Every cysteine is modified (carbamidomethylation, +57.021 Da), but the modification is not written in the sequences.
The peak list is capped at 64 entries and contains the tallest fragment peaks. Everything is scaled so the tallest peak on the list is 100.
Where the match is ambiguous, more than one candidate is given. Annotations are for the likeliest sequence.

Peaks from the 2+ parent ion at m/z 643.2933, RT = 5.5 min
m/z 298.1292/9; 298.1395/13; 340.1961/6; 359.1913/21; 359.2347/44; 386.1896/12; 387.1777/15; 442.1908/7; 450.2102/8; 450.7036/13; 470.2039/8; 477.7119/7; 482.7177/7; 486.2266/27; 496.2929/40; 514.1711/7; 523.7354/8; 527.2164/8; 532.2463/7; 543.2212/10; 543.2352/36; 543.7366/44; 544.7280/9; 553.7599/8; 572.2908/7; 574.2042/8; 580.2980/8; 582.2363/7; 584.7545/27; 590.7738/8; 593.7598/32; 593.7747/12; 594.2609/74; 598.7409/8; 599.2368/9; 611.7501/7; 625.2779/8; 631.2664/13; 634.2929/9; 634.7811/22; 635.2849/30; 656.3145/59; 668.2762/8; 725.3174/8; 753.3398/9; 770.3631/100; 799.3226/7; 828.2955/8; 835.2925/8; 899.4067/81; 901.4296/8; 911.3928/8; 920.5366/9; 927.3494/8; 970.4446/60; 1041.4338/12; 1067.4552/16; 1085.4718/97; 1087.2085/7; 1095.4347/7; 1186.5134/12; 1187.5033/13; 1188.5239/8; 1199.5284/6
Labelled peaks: 359.2347 = y3 +LAR, 496.2929 = y4 +H, 656.3145 = y5 +C, 770.3631 = y6 +N, 899.4067 = y7 +E, 450.2102 = y7(2+), 970.4446 = y8 +A, 1085.4718 = y9 +D, 543.2352 = y9(2+), 1186.5134 = y10 +T, 593.7598 = y10(2+), 387.1777 = b4, 927.3494 = b8, 753.3398 = y6-NH3, 1067.4552 = y9-H2O, 584.7545 = y10-H2O(2+), 298.1395 = b3-H2O, 634.2929 = p-H2O(2+), 634.7811 = p-NH3(2+), 543.7366 = y9(2+) 13C, 635.2849 = p-NH3(2+) 13C
Best candidate: VTDAENCHLAR
Est. probability: 0.99
Modified residues: only the fixed ones | Calculated mass: 1284.5881 Da | Error: -12.5 ppm | Bond coverage: 8 of 10 | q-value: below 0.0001 | Precursor neutral mass: 1284.572 Da | Cleavage: one end was not made by the enzyme | Stretches of unproven order: L9-R11

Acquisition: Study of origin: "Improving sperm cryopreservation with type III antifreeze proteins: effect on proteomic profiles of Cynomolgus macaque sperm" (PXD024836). Digest: trypsin. Instrument: timsTOF Pro.